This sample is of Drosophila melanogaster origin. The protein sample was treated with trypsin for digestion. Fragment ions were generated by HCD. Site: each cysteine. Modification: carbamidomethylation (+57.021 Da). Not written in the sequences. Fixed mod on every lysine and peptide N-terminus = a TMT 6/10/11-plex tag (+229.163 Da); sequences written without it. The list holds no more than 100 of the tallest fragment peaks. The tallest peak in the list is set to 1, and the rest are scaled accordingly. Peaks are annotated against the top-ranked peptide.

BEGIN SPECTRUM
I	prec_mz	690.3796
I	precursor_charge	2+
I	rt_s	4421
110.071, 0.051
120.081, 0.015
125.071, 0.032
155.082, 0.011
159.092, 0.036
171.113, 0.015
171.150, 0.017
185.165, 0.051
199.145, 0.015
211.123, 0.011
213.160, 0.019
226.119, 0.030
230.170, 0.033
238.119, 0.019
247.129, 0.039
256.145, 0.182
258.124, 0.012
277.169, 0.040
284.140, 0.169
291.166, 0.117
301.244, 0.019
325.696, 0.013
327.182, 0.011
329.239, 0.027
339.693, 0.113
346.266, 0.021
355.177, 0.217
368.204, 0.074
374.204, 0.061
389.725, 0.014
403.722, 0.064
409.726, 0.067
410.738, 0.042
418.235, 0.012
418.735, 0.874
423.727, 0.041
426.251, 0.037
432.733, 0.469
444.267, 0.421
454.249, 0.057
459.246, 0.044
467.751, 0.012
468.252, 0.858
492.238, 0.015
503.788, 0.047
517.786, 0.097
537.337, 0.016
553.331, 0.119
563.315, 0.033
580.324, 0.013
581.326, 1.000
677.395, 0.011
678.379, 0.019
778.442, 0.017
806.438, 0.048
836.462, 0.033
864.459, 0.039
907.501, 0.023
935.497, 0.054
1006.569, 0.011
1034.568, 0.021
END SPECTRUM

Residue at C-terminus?
D (aspartate).

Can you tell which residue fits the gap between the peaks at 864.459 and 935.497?
The gap amounts to 71.038; the matching residue is alanine (A) at residue mass 71.037.

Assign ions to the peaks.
[(110.071, "H immonium"), (159.092, "W immonium"), (171.113, "int. AV"), (171.150, "int. VV-CO"), (185.165, "int. VI-CO"), (199.145, "int. VV"), (213.160, "int. VI"), (230.170, "tag ion"), (247.129, "y2"), (256.145, "int. PW-CO"), (258.124, "int. WA"), (284.140, "int. PW"), (301.244, "a1"), (329.239, "b1"), (355.177, "int. PWA"), (423.727, "b5-H2O++"), (426.251, "b2-H2O"), (432.733, "b5++"), (444.267, "b2"), (454.249, "int. PWAV"), (459.246, "b6-H2O++"), (468.252, "b6++"), (492.238, "int. HPWA"), (517.786, "b7++"), (553.331, "a3"), (563.315, "b3-H2O"), (581.326, "b3"), (678.379, "b4"), (836.462, "a5"), (864.459, "b5"), (907.501, "a6"), (935.497, "b6"), (1006.569, "a7"), (1034.568, "b7")]

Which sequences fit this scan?
VDHPWAVVID (99%)

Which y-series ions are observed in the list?
y2.

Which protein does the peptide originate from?
Branched-chain-amino-acid aminotransferase (Bcat, Q9VYD5), residues 434 to 443.

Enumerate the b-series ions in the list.
b1, b2, b3, b4, b5, b6 and b7.

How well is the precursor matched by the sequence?
-0.1 ppm, based on a calculated m/z of 690.3797.